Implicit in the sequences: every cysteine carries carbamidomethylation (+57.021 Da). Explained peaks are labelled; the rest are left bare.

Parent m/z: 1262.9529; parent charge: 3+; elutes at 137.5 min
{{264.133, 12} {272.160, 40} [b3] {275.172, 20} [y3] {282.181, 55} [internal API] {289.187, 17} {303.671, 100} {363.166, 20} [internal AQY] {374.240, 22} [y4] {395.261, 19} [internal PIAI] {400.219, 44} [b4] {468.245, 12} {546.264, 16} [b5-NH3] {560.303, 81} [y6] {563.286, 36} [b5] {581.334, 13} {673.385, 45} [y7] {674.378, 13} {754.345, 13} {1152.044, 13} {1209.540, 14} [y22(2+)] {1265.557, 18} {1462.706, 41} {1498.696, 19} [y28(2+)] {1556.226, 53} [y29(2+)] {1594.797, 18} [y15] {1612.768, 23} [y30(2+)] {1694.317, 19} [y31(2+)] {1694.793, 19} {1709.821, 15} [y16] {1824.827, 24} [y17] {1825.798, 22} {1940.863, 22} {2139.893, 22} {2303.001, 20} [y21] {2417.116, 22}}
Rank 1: SLAQYLDAPIAIIDYAQ[Deamidated]DDDSSREEGYIIGEVAGK
Conf.: low
Competing matches: SLAQYLDAPIAIIDYAQDDDSSREEGYIIGEVAGK isolated at M+1 [very low]
The 1 Da shift has two readings: isotope or deamidation.

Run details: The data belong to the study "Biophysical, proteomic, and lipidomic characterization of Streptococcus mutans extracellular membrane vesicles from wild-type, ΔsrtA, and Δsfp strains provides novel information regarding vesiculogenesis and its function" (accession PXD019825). The sample analysed here came from Streptococcus mutans serotype C. Conditions of this sample: material: cytoplasmic membrane; medium: Terleckyj defined medium; genotype: wild type. The sample was digested using trypsin. The experiment used Q Exactive HF as its mass spectrometer.